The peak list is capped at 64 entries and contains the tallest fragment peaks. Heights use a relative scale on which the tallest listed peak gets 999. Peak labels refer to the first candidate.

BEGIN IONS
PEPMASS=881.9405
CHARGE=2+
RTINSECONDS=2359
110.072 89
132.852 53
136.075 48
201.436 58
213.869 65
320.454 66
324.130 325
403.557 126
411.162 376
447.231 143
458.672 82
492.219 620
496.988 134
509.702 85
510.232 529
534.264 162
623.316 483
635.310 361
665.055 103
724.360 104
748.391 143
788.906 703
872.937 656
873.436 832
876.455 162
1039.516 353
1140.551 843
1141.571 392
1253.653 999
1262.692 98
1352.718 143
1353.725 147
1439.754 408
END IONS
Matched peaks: 1253.65 (y11) | 1140.55 (y10) | 873.44 (prec-NH3(2+)) | 788.91 (y14(2+)) | 872.94 (prec-H2O(2+)) | 492.22 (b5-H2O) | 510.23 (b5) | 623.32 (b6) | 1439.75 (y13) | 411.16 (b4) | 635.31 (y6) | 1039.52 (y9) | 324.13 (b3) | 876.46 (y8) | 534.26 (y5) | 1353.73 (y12 M+1) | 447.23 (y4) | 748.39 (y7) | 1352.72 (y12) | 724.36 (b7) | 110.07 (immonium H) | 136.08 (immonium Y)
ID: DAHSVITYQITSGNTR (high, 99%)
PTMs: none
Formula: C74H119N23O27
Calculated mass: 1761.8646 Da
Matched intensity: 87%
Bond coverage: 11 of 15
Source protein: Cadherin EGF LAG seven-pass G-type receptor 2 (CELSR2, Q9HCU4)
Organism: Homo sapiens

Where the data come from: Sample from Homo sapiens. Digested with trypsin. The technique used to fragment the peptides was HCD.